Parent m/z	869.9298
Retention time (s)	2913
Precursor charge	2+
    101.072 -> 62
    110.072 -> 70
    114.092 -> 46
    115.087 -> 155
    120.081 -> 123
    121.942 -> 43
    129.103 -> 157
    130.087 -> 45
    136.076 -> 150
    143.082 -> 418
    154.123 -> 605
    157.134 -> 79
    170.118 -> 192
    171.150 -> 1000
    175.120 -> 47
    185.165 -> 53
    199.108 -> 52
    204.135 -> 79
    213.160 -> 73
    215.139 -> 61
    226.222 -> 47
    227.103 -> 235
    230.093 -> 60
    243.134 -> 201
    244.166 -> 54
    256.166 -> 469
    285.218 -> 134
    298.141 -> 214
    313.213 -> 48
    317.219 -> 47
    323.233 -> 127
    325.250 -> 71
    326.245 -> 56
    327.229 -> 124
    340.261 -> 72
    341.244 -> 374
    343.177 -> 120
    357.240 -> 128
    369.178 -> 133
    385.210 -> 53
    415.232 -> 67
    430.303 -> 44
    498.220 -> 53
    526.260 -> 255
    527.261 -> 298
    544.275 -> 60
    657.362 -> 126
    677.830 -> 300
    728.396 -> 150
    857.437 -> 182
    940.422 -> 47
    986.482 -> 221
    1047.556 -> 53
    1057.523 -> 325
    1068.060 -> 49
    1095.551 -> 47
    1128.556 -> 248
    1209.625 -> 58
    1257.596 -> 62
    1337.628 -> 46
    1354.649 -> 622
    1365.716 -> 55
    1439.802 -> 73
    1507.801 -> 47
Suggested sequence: [Carbamyl]-VLEPEAAEEALENGPK
Probability: 85%
Other possibilities: anything else, 15%
Calculated monoisotopic mass: 1737.8421 Da
Error: +1.7 ppm
Species: Mus musculus
Observed mass: 1737.845 Da
Annotated peaks: a1 at 115.087, y1-H2O at 129.103, y1-NH3 at 130.087, b1 at 143.082, y2 at 244.166, b2 at 256.166, internal PEA at 298.141, internal PEAA at 369.178, b3 at 385.210, y4 at 415.232, internal PEAAE at 498.220, y5-H2O at 526.260, y5 at 544.275, y6 at 657.362, y13++ at 677.830, y7 at 728.396, y8 at 857.437, y9 at 986.482, y10 at 1057.523, y11 at 1128.556, y12 at 1257.596, y13-NH3 at 1337.628, y13 at 1354.649

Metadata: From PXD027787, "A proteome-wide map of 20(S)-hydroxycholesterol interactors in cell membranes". The biological source of the sample is Mus musculus. Conditions of this sample: strain: NIH3T3; material: cell lysate; extract: biotinylated 20(S)-hydroxycholesterol probe pulldown. Digestion of the proteins employed trypsin. Spectra were acquired by HCD fragmentation.